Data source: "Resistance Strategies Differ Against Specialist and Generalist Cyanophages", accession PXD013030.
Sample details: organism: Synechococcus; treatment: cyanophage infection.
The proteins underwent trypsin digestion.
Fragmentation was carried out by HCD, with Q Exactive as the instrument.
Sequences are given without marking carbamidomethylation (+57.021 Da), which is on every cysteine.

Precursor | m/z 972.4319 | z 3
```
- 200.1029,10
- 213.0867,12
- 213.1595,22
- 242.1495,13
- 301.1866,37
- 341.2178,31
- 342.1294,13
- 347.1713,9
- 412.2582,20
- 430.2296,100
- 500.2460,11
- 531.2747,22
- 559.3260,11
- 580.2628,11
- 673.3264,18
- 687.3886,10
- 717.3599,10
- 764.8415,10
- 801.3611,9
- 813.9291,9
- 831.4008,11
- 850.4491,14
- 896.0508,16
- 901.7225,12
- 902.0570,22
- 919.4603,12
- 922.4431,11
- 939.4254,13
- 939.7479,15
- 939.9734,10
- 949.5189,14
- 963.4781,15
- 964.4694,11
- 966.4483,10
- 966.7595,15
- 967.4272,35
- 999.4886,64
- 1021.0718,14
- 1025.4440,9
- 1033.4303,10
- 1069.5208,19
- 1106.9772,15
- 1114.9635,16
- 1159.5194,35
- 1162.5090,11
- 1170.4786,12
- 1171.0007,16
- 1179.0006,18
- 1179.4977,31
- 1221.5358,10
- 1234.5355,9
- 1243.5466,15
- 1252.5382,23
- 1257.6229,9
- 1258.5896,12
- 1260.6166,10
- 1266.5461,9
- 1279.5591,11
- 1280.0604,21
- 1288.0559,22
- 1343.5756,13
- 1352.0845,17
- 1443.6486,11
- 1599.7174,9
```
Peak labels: int QA at 200.1029 | b_2+ at 213.1595 | int LQ at 242.1495 | b_3+ at 341.2178 | int QAF at 347.1713 | b_4+ at 412.2582 | y_4+ at 430.2296 | y_9++ at 500.2460 | y_5+ at 531.2747 | b_5+ at 559.3260 | y_10++ at 580.2628 | b_6+ at 687.3886 | y_6+ at 717.3599 | y_7+ at 831.4008 | b_7+ at 850.4491 | y_23+++ at 901.7225 | y_23+++ iso1 at 902.0570 | b_8+ at 949.5189 | precursor-H2O+++ at 966.4483 | precursor-NH3+++ at 966.7595 | y_9+ at 999.4886 | y_18++ at 1033.4303 | y_19++ at 1114.9635 | y_10+ at 1159.5194 | y_20-NH3++ at 1170.4786 | y_20++ at 1179.0006 | y_20++ iso1 at 1179.4977 | y_21-H2O++ at 1243.5466 | y_21++ at 1252.5382 | y_11+ at 1258.5896 | b_11-H2O+ at 1260.6166 | y_22-NH3++ at 1279.5591 | y_22-NH3++ iso1 at 1280.0604 | y_22++ at 1288.0559 | y_23-NH3++ at 1343.5756 | y_23++ at 1352.0845
Peptide: VLQAFQYVQSNPDEVCPANWTPGEK and a calcium ion in place of two protons (+37.947 Da), position not fixed by the fragments - highly likely
Observed mass: 2914.274 Da